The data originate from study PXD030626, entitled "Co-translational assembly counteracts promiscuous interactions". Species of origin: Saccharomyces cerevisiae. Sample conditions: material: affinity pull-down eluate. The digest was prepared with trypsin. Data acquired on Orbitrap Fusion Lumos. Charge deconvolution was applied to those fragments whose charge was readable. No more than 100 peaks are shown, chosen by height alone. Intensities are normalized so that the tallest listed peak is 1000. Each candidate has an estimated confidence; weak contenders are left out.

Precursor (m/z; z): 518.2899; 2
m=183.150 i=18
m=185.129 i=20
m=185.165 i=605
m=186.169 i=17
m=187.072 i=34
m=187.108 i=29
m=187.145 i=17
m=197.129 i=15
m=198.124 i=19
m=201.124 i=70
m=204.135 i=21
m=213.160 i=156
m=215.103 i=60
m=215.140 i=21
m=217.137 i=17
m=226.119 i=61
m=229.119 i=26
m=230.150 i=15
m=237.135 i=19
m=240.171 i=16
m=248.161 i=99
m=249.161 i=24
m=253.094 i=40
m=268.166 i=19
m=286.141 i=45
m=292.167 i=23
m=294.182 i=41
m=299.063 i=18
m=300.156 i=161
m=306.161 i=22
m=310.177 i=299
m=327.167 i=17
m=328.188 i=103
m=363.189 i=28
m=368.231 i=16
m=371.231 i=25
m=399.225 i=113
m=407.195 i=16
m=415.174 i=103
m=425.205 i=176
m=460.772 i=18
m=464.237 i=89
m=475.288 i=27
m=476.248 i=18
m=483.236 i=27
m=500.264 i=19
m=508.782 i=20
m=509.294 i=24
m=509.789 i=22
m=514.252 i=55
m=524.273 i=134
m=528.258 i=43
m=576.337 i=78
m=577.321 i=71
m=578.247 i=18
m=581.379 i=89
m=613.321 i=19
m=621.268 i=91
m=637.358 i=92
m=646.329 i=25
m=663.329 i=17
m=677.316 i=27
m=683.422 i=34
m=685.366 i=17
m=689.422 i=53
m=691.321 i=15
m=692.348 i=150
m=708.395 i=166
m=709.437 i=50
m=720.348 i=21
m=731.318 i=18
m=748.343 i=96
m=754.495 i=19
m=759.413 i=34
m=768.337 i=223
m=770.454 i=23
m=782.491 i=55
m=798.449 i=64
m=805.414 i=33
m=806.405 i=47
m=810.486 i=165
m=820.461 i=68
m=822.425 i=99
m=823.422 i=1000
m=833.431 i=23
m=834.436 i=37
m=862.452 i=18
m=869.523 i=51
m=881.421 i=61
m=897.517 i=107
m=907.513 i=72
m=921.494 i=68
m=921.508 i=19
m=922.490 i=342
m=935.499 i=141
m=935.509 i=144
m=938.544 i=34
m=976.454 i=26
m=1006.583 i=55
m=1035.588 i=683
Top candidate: IVDALVDYK
Assignment confidence: near certain, 99%
Modifications: none
Formula: C48H78N10O15
Error: +0.4 ppm
Neutral mass: 1034.565 Da
Cleavage: one end was not made by the enzyme
Order not fixed by the main ion series: Y8-K9
Peak assignments: y7 = 823.422; a2 = 185.165; y8 = 922.490; y2 = 310.177; y3 = 425.205; y6 = 708.395; internal-DAL = 300.156; b2 = 213.160; y4 = 524.273; b4 = 399.225; b3 = 328.188; y5 = 637.358; internal-VD = 215.103; internal-VDA = 286.141; internal-DA = 187.072; y7-H2O = 805.414; internal-VD-CO = 187.108; a4 = 371.231; y2-H2O = 292.167; internal-AL = 185.129; a2 isotope = 186.169; y3-H2O = 407.195